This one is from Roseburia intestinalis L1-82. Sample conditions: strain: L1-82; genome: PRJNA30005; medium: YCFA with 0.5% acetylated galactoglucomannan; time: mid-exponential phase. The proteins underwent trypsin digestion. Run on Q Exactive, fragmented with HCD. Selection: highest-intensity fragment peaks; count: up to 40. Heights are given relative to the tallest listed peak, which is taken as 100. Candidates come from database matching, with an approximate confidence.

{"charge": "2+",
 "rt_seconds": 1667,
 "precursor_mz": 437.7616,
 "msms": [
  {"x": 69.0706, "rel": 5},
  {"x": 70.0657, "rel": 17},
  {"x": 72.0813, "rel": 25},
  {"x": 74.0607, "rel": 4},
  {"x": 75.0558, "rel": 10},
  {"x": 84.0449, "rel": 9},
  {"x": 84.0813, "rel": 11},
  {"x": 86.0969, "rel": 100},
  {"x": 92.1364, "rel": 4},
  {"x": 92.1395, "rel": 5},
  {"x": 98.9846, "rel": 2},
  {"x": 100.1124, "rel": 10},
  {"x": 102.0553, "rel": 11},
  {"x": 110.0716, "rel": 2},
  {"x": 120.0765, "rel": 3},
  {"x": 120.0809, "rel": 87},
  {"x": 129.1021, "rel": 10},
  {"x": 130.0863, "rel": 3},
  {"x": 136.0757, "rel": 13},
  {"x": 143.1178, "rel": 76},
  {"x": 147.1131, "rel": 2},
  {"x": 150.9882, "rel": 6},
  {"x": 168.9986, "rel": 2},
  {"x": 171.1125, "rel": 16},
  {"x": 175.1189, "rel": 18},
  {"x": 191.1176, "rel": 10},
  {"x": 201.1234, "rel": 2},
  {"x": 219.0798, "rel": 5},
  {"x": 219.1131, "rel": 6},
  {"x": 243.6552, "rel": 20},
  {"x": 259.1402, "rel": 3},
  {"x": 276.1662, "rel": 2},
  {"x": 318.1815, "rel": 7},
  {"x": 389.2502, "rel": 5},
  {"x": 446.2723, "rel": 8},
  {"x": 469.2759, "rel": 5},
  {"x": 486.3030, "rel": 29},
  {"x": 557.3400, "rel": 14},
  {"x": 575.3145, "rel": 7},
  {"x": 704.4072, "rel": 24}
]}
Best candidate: GIFAPTIR
Estimated probability: 98%
Next best: none close
Precursor mass error: +1.6 ppm
Explained intensity: 73%
Backbone bonds with an ion: 5 of 7
Precursor neutral mass: 873.509 Da
Matched peaks: y1 at 175.1189 | y3 at 389.2502 | y4 at 486.3030 | y4++ at 243.6552 | y5 at 557.3400 | y6 at 704.4072 | b2 at 171.1125 | b3 at 318.1815 | y4-NH3 at 469.2759 | a2 at 143.1178 | int. FA-CO at 191.1176 | int. FA at 219.1131 | imm. P at 70.0657 | imm. T at 74.0607 | imm. L/I at 86.0969 | imm. F at 120.0809